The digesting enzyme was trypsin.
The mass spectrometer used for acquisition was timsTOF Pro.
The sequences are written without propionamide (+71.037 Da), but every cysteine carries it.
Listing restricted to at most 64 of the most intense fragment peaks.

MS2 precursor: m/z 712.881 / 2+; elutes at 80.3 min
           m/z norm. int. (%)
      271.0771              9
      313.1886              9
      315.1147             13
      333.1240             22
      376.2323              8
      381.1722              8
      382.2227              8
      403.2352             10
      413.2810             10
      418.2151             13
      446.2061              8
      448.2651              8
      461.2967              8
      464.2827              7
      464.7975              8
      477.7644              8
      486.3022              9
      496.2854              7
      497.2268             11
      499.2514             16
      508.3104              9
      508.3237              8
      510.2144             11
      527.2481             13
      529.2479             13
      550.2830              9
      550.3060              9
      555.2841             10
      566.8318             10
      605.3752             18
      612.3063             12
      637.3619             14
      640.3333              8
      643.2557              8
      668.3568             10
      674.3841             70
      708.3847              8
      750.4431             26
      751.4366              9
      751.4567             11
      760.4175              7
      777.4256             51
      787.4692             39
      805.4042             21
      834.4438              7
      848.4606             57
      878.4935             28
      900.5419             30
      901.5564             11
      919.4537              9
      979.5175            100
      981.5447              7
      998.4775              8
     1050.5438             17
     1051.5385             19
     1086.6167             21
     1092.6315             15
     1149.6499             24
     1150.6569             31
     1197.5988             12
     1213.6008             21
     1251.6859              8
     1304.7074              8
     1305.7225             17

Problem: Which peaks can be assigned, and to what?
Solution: 1150.6569 y10+i, 878.4935 y7, 750.4431 y6, 1149.6499 y10, 333.1240 b3, 1092.6315 y9, 637.3619 y5, 315.1147 b3-H2O, 418.2151 a4, 529.2479 b5-H2O, 508.3104 y4, 446.2061 b4

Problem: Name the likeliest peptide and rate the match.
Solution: CTGLTQIETLFK
Estimated confidence: very strong
Also possible: n/a

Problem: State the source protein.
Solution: Creatine kinase B-type (CKB, P12277), residues 254 to 265.

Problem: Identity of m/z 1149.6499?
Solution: The ion y10 accounts for m/z 1149.6499: the last 10 residues (GLTQIETLFK), charge 1+.

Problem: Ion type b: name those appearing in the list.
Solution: b3 and b4.

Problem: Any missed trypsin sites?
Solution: No missed sites.